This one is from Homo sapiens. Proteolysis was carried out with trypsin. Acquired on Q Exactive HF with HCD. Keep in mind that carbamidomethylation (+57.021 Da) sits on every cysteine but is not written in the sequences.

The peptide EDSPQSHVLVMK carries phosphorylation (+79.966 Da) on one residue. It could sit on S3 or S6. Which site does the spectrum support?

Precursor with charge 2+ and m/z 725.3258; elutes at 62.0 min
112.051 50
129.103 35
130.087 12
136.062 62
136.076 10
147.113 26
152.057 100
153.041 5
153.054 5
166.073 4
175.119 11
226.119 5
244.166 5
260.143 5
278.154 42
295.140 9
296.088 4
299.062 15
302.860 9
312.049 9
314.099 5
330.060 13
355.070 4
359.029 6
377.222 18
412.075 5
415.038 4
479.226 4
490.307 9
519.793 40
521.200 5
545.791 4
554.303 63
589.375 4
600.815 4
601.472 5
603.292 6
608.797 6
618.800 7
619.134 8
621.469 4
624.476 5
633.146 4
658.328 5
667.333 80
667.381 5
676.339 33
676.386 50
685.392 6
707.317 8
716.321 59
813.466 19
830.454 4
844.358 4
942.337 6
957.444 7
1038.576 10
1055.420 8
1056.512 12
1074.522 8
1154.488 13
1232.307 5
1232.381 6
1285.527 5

It is on S3, making the peptide EDS(+79.97)PQSHVLVMK. S3, not S6, is consistent with y9++ at 519.793, y7 at 813.466 and y9 at 1038.576.

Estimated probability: 99%
Labelled peaks: y1 at 147.113 | y2 at 278.154 | y3 at 377.222 | y4 at 490.307 | y5 at 589.375 | y7 at 813.466 | y9 at 1038.576 | y9++ at 519.793 | y10++ at 603.292 | b3 at 412.075 | y1-H2O at 129.103 | y1-NH3 at 130.087 | y2-H2O at 260.143 | y10-H3PO4++ at 554.303 | b3-H3PO4 at 314.099 | b8-H2O at 942.337 | b9-H2O at 1055.420 | b10-H3PO4 at 1074.522 | b10-H2O at 1154.488 | b11-H2O at 1285.527 | p-H3PO4++ at 676.339 | p-H2O++ at 716.321